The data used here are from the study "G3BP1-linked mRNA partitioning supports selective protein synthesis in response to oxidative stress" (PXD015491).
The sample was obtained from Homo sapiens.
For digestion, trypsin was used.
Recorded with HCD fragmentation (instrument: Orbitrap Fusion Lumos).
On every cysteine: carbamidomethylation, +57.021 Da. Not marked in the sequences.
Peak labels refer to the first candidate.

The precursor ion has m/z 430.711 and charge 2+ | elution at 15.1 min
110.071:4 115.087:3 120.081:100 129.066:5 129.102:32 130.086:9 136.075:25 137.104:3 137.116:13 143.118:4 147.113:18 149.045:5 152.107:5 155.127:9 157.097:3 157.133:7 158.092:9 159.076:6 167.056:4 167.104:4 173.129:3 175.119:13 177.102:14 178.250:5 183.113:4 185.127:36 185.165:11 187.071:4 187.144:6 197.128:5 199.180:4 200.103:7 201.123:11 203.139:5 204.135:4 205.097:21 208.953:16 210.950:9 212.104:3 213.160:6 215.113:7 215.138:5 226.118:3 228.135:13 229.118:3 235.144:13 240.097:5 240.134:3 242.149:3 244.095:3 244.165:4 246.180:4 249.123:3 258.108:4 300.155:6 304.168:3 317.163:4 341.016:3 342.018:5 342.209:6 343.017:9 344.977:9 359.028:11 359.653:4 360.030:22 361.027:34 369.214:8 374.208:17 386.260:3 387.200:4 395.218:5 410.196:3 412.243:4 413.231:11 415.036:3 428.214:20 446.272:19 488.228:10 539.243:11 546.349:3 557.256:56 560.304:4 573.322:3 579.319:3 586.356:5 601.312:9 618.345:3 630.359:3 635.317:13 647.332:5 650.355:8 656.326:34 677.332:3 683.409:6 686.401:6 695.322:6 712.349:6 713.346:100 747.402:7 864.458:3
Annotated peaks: 185.127: y1, 300.155: y2, 428.214: y3, 557.256: y4, 656.326: y5, 713.346: y6, 205.097: b2, 304.168: b3, 539.243: y4-H2O, 177.102: a2, 120.081: immonium F
Candidate: FGVEQDR[+10.0083]
Conf.: almost certain, 99%
Matched intensity: 38% | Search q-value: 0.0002 | Precursor neutral mass: 859.407 Da